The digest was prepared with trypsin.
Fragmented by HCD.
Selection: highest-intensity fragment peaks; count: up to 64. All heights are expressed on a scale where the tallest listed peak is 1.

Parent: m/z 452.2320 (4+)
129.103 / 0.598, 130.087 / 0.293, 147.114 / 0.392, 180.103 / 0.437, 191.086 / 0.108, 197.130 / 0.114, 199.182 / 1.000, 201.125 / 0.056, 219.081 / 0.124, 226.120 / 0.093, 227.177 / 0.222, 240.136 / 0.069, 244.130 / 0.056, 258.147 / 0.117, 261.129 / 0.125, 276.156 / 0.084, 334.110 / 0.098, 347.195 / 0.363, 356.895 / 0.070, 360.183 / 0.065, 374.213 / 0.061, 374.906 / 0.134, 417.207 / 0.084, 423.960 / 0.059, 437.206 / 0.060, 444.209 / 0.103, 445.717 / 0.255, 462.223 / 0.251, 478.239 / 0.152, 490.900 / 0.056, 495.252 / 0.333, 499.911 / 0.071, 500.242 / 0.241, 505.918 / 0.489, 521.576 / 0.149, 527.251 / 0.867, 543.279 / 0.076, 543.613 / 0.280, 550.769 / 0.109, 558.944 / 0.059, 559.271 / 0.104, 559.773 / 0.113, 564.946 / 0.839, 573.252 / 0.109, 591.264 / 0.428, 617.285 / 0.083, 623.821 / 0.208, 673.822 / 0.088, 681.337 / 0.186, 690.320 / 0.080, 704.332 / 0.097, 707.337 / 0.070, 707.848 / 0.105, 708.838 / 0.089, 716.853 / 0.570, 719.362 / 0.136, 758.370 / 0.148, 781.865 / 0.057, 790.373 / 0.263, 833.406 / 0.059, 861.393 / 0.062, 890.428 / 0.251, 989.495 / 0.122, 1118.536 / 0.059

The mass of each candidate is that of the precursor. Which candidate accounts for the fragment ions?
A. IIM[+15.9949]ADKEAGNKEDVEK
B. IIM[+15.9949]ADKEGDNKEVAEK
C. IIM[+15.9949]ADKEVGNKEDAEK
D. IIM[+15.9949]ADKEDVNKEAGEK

C: IIM[+15.9949]ADKEVGNKEDAEK. How many b and y ions does each candidate match? 15 for A, 16 for B, 24 for C and 15 for D.

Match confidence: 99%
Assignments:
m/z 129.103: y1-18
m/z 130.087: y1-17
m/z 147.114: y1
m/z 191.086: int M[+15.9949]A-28
m/z 199.182: a2
m/z 219.081: int M[+15.9949]A
m/z 227.177: b2
m/z 244.130: int DK
m/z 258.147: y2-18
m/z 261.129: int IM[+15.9949]
m/z 276.156: y2
m/z 334.110: int M[+15.9949]AD
m/z 347.195: y3
m/z 360.183: y6^2+
m/z 374.213: b3
m/z 417.207: y7^2+
m/z 423.960: y15^4+
m/z 437.206: y8-17^2+
m/z 444.209: y4-18
m/z 445.717: y8^2+
m/z 462.223: y4
m/z 478.239: y13^3+
m/z 495.252: y9^2+
m/z 527.251: y14^3+
m/z 550.769: y10-18^2+
m/z 559.773: y10^2+
m/z 564.946: y15^3+
m/z 573.252: y5-18
m/z 591.264: y5
m/z 623.821: y11^2+
m/z 681.337: y12^2+
m/z 707.848: y13-18^2+
m/z 716.853: y13^2+
m/z 719.362: y6
m/z 758.370: y14-64^2+
m/z 781.865: y14-17^2+
m/z 790.373: y14^2+
m/z 833.406: y7
m/z 890.428: y8
m/z 989.495: y9
m/z 1118.536: y10